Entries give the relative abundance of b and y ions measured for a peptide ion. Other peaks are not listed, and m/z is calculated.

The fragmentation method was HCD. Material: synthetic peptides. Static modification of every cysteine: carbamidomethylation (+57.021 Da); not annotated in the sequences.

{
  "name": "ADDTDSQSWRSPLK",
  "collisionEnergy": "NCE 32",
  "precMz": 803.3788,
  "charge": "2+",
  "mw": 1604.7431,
  "peak_mz": [147.113, 187.071, 260.197, 302.098, 357.250, 403.146, 444.282, 518.173, 544.796, 581.742, 600.383, 602.309, 605.205, 625.258, 652.833, 673.784, 710.347, 730.326, 733.263, 767.860, 786.462, 820.296, 873.494, 1001.553, 1088.585, 1162.476, 1203.612, 1249.508, 1304.659, 1419.686, 1459.645],
  "rel_int": [509, 230, 50, 440, 410, 270, 350, 190, 719, 30, 380, 140, 130, 90, 819, 30, 999, 30, 40, 250, 410, 40, 989, 370, 709, 270, 420, 270, 90, 80, 230],
  "annotation": ["y1", "b2", "y2", "b3", "y3", "b4", "y4", "b5", "y9(2+)", "b10(2+)", "y5", "y10(2+)", "b6", "b11(2+)", "y11(2+)", "b12(2+)", "y12(2+)", "b13(2+)", "b7", "y13(2+)", "y6", "b8", "y7", "y8", "y9", "b10", "y10", "b11", "y11", "y12", "b13"]
}

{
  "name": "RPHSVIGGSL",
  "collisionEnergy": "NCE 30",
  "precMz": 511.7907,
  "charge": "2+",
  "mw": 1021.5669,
  "peak_mz": [110.071, 132.102, 219.134, 254.161, 276.155, 289.164, 333.177, 345.706, 374.217, 391.220, 402.727, 446.243, 478.252, 577.320, 690.405, 747.426, 769.420, 804.448, 891.480],
  "rel_int": [40, 470, 699, 729, 90, 250, 110, 180, 260, 150, 539, 490, 170, 869, 999, 430, 260, 829, 519],
  "annotation": ["imm. H", "y1", "y2", "b2", "y3", "b5(2+)", "y4", "b6(2+)", "b7(2+)", "b3", "b8(2+)", "b9(2+)", "b4", "b5", "b6", "b7", "y8", "b8", "b9"]
}

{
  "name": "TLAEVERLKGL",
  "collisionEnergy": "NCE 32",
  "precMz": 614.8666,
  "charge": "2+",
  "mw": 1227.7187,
  "peak_mz": [132.102, 189.123, 215.139, 286.176, 317.218, 407.761, 415.219, 430.302, 472.282, 507.801, 514.287, 520.809, 549.319, 564.343, 586.404, 715.446, 799.431, 814.515, 912.515, 943.557, 1014.594, 1040.610, 1127.678],
  "rel_int": [20, 40, 490, 130, 70, 20, 80, 20, 50, 320, 20, 30, 70, 90, 70, 200, 50, 270, 70, 320, 999, 40, 10],
  "annotation": ["y1", "y2", "b2", "b3", "y3", "y7(2+)", "b4", "y4", "y8(2+)", "y9(2+)", "b5", "b9(2+)", "b10(2+)", "y10(2+)", "y5", "y6", "b7", "y7", "b8", "y8", "y9", "b9", "y10"]
}

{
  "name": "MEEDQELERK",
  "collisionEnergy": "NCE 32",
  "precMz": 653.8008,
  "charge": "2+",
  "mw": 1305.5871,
  "peak_mz": [147.113, 261.090, 303.214, 390.133, 401.725, 432.257, 459.238, 505.160, 523.759, 545.341, 580.748, 588.281, 633.218, 674.383, 762.261, 802.442, 917.469, 1046.511, 1160.489, 1175.554],
  "rel_int": [70, 999, 340, 190, 80, 240, 120, 170, 430, 450, 20, 410, 30, 440, 50, 579, 609, 939, 50, 330],
  "annotation": ["y1", "b2", "y2", "b3", "y6(2+)", "y3", "y7(2+)", "b4", "y8(2+)", "y4", "b9(2+)", "y9(2+)", "b5", "y5", "b6", "y6", "y7", "y8", "b9", "y9"]
}

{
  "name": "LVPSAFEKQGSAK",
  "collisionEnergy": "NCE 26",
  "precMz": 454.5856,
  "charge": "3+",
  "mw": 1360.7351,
  "peak_mz": [147.113, 213.160, 362.203, 447.738, 483.256, 490.262, 526.772, 575.299, 618.357, 624.833, 747.400, 894.468, 965.505, 1052.537],
  "rel_int": [20, 110, 20, 20, 70, 30, 130, 999, 30, 20, 40, 50, 50, 40],
  "annotation": ["y1", "b2", "y4", "y8(2+)", "y9(2+)", "y5", "y10(2+)", "y11(2+)", "y6", "y12(2+)", "y7", "y8", "y9", "y10"]
}

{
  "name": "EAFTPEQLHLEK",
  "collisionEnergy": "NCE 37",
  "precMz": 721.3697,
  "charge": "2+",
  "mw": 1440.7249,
  "peak_mz": [147.113, 201.087, 276.155, 348.155, 389.239, 448.745, 449.203, 497.272, 526.298, 547.796, 621.330, 639.382, 767.441, 896.484, 993.536, 1094.584, 1241.652],
  "rel_int": [190, 979, 150, 210, 210, 10, 40, 390, 619, 40, 80, 230, 180, 200, 999, 150, 40],
  "annotation": ["y1", "b2", "y2", "b3", "y3", "y7(2+)", "b4", "y8(2+)", "y4", "y9(2+)", "y10(2+)", "y5", "y6", "y7", "y8", "y9", "y10"]
}

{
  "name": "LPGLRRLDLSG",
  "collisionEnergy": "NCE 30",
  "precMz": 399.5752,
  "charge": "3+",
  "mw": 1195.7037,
  "peak_mz": [163.071, 461.285, 493.791, 542.317],
  "rel_int": [40, 160, 130, 999],
  "annotation": ["y2", "b8(2+)", "y9(2+)", "y10(2+)"]
}

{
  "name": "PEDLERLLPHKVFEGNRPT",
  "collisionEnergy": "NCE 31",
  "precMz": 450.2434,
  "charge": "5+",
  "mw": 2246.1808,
  "peak_mz": [120.066, 217.118, 227.103, 244.135, 342.130, 370.682, 373.219, 400.884, 427.224, 427.895, 443.582, 465.589, 476.605, 483.766, 487.262, 524.283, 525.628, 532.293, 544.284, 587.649, 592.812, 600.822, 641.339, 664.870, 673.326, 714.404, 820.395, 853.441, 919.463, 966.525],
  "rel_int": [80, 330, 140, 20, 130, 230, 330, 100, 330, 30, 290, 70, 200, 250, 599, 50, 70, 130, 999, 40, 40, 140, 100, 60, 90, 40, 50, 50, 50, 100],
  "annotation": ["y1", "y2", "b2", "y4(2+)", "b3", "b6(2+)", "y3", "b10(3+)", "b7(2+)", "y11(3+)", "b11(3+)", "y12(3+)", "b12(3+)", "b8(2+)", "y4", "y9(2+)", "b13(3+)", "b9(2+)", "y5", "b15(3+)", "y10(2+)", "b10(2+)", "y11(2+)", "b11(2+)", "y6", "b12(2+)", "y7", "b7", "y8", "b8"]
}

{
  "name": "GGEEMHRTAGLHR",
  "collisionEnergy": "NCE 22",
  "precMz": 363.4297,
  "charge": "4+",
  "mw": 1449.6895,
  "peak_mz": [115.050, 156.593, 175.119, 244.093, 270.828, 312.178, 316.514, 327.688, 360.194, 373.135, 403.209, 405.738, 446.223, 465.230, 474.268, 482.283, 485.214, 513.725, 539.788, 553.320, 570.267, 604.309, 654.368],
  "rel_int": [428, 95, 190, 71, 119, 190, 428, 24, 666, 24, 833, 309, 928, 999, 595, 190, 48, 143, 380, 48, 24, 214, 48],
  "annotation": ["b2", "y2(2+)", "y1", "b3", "y7(3+)", "y2", "y8(3+)", "y6(2+)", "y9(3+)", "b4", "y10(3+)", "y7(2+)", "y11(3+)", "y12(3+)", "y8(2+)", "y4", "b9(2+)", "b10(2+)", "y9(2+)", "y5", "b11(2+)", "y10(2+)", "y6"]
}

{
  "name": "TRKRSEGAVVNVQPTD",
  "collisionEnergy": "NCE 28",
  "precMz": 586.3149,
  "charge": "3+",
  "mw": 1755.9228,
  "peak_mz": [235.092, 332.145, 493.281, 542.815, 599.836, 649.370, 713.400],
  "rel_int": [30, 380, 10, 20, 140, 110, 999],
  "annotation": ["y2", "y3", "b9(2+)", "b10(2+)", "b11(2+)", "b12(2+)", "b13(2+)"]
}